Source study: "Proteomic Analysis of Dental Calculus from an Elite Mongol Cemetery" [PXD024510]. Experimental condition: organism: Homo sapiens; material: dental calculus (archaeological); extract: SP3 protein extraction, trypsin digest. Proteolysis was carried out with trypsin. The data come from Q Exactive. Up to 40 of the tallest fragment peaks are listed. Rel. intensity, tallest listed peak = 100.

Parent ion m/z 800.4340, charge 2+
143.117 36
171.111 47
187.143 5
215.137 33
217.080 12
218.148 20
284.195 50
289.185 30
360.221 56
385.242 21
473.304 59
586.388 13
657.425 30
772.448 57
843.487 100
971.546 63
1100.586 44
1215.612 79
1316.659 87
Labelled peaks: 143.117 a2, 171.111 b2, 187.143 internal-LT-CO, 215.137 internal-LT, 217.080 internal-TD, 218.148 y2, 284.195 b3, 289.185 y3, 360.221 y4, 385.242 b4, 473.304 y5, 586.388 y6, 657.425 y7, 772.448 y8, 843.487 y9, 971.546 y10, 1100.586 y11, 1215.612 y12, 1316.659 y13
Candidate: GLLTDEQADAIIAAAK (prob. 99%)
Molecular formula: C69H118N18O25
Error: +1.2 ppm
Explained intensity: 100%
Bond coverage: 13 of 15
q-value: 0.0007
Observed mass: 1598.853 Da
Order taken from the database: G1-L2, A15-K16